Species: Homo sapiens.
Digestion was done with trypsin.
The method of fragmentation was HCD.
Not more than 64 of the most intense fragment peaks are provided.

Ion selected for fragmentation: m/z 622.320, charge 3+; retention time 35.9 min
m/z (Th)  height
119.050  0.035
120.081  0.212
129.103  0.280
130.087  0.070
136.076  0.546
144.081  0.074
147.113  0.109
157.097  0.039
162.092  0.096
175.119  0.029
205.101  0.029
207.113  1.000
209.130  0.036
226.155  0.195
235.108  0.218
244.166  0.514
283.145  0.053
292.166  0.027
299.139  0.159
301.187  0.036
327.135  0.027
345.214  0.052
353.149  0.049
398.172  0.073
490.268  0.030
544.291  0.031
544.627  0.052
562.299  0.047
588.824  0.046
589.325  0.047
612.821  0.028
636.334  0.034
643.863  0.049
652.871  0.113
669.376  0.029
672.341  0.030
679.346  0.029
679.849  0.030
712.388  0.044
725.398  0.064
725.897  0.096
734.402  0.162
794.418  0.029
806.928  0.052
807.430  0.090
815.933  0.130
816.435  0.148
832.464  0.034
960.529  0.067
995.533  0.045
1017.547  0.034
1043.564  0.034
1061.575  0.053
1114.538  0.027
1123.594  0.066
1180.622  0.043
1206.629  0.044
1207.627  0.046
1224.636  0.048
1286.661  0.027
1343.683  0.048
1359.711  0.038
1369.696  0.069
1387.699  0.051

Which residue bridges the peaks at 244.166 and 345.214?
Gap of 101.048 observed, consistent with residue mass 101.048 for threonine (T).

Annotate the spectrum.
[(120.081, "F immonium"), (129.103, "y1-H2O"), (130.087, "y1-NH3"), (136.076, "Y immonium"), (147.113, "y1"), (207.113, "a2"), (226.155, "y2-H2O"), (235.108, "b2"), (244.166, "y2"), (292.166, "int(YK)"), (299.139, "int(YY-CO)"), (327.135, "int(YY)"), (345.214, "y3"), (398.172, "b3"), (490.268, "y4-H2O"), (544.291, "y13 3+"), (544.627, "y13 3+ isotope"), (588.824, "y10 2+"), (589.325, "y10 2+ isotope"), (636.334, "y5"), (643.863, "y11-H2O 2+"), (652.871, "y11 2+"), (679.346, "b11 2+"), (679.849, "b11 2+ isotope"), (725.398, "y12-H2O 2+"), (725.897, "y12-H2O 2+ isotope"), (734.402, "y12 2+"), (806.928, "y13-H2O 2+"), (807.430, "y13-H2O 2+ isotope"), (815.933, "y13 2+"), (816.435, "y13 2+ isotope")]

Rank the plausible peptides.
{"SFYYKLRAAEQYTPK": "90%"}